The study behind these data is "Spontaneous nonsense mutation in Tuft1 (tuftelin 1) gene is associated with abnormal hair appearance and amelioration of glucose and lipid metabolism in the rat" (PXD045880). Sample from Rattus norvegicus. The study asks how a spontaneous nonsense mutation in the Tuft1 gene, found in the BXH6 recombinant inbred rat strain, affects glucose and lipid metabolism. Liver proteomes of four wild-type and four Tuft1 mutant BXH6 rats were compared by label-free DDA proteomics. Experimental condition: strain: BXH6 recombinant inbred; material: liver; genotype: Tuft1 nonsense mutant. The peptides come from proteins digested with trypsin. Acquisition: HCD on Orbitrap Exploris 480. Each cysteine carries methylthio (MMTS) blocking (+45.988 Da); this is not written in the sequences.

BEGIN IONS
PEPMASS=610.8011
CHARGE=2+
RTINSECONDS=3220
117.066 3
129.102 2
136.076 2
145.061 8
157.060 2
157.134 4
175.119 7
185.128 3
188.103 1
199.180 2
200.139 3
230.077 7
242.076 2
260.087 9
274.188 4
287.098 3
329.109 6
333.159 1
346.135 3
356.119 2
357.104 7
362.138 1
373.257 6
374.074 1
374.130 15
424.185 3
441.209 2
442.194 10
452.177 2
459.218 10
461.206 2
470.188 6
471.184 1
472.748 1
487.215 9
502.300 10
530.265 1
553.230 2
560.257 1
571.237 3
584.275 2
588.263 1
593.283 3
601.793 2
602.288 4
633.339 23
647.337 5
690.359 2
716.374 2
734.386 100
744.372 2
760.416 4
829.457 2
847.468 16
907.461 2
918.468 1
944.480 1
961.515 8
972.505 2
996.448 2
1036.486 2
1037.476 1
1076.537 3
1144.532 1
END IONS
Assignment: SGDNITMEVVR [50%]; alternatively SGDNLTMEVVR [50%]
Annotated peaks (first sequence): 175.119 y1, 274.188 y2, 373.257 y3, 502.300 y4, 633.339 y5, 734.386 y6, 847.468 y7, 961.515 y8, 1076.537 y9, 145.061 b2, 260.087 b3, 374.130 b4, 487.215 b5, 588.263 b6, 716.374 y6-H2O, 829.457 y7-H2O, 944.480 y8-NH3, 472.748 y8-NH3²⁺, 530.265 y9-NH3²⁺, 242.076 b3-H2O, 356.119 b4-H2O, 357.104 b4-NH3, 470.188 b5-NH3, 571.237 b6-NH3, 117.066 a2, 346.135 a4, 459.218 a5, 601.793 prec-H2O²⁺, 602.288 prec-NH3²⁺, 230.077 int. DN, 287.098 int. GDN, 362.138 int. TME
Apparently also in the isolation window: AIEM[Oxidation]LGGELGSK (2+, m/z 610.82): 185.128 b2, 461.206 b4, 647.337 y7, 760.416 y8, 907.461 y9